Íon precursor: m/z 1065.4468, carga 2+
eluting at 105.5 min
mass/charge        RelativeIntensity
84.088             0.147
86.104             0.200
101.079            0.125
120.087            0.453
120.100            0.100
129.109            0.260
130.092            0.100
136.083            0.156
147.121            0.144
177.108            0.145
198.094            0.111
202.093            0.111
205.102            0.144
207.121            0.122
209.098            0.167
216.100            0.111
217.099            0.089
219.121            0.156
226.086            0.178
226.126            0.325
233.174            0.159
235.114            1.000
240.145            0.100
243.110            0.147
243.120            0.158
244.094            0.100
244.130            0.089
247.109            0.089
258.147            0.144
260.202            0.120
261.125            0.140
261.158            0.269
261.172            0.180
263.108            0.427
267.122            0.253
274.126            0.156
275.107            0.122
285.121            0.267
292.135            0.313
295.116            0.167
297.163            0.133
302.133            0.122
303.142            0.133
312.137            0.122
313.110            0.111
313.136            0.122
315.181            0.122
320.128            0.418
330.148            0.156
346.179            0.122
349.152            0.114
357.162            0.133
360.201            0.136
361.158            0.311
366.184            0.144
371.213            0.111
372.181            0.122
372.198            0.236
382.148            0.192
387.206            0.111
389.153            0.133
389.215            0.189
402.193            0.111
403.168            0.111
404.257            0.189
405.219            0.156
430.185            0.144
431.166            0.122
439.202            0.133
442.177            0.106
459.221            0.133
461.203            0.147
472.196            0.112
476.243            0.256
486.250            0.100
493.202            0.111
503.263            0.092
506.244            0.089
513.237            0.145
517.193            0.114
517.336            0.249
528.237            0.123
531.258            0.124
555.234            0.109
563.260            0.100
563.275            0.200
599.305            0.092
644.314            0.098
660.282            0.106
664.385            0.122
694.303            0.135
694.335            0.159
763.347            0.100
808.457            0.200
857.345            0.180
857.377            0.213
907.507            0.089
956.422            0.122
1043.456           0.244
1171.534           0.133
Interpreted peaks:
261.158: y2 +NK
389.215: y3 +Q
476.243: y4 +S
563.275: y5 +S
694.303: y6 +M
857.377: y7 +Y
956.422: y8 +V
1043.456: y9 +S
1171.534: y10 +Q
263.108: b2 +DF
320.128: b3 +G
244.130: y2-NH3
372.181: y3-NH3
459.221: y4-NH3
513.237: y9-H2O++
235.114: a2
292.135: a3
349.152: int(FSN)
439.202: int(FGFS)
493.202: int(SNQY)
Hits:
1. DFGFSNQYQSVYMSSQNK - very high, 99%
PTMs: none
Elemental formula: C93H132N24O32S
Precursor error: -17.4 ppm
Share of listed intensity explained: 29%
Bond coverage: 11 of 17
Residues the ladder does not order: D1-F2, F4-Y8, N17-K18

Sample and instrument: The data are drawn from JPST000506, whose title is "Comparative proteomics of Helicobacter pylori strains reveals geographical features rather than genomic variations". Sample conditions: organism: Helicobacter pylori. Digestion protease: trypsin.